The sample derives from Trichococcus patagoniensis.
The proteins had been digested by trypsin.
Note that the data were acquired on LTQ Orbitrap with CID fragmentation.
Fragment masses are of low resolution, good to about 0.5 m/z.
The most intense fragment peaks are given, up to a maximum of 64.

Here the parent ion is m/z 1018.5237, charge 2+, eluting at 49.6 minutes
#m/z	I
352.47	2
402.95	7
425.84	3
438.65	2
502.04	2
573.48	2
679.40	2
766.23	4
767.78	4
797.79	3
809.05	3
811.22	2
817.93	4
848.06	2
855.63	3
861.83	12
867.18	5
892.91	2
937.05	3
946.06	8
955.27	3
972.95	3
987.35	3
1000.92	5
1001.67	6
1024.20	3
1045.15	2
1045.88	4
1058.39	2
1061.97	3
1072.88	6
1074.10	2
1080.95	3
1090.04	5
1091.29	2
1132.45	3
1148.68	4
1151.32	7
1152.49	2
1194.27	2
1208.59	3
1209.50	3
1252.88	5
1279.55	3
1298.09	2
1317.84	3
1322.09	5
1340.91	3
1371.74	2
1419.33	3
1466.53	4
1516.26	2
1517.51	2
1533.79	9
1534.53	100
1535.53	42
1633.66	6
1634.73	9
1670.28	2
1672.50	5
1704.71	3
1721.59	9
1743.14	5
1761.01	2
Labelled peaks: 1208.59: y11 | 1534.53: y14 | 767.78: y14 2+ | 1633.66: y15 | 402.95: b4 | 502.04: b5 | 1517.51: y14-NH3 | 811.22: b8-NH3 | 1672.50: b16-H2O | 1209.50: y11 isotope | 1535.53: y14 isotope
Best match: ASIMVPNDYVGAVMEIAQK [0.90]
PTMs: none; Chemical formula: C89H146N22O28S2; Explained intensity: 47%; Cleavages seen: 3 of 18; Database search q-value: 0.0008; Species: Trichococcus patagoniensis; Neutral mass: 2035.033 Da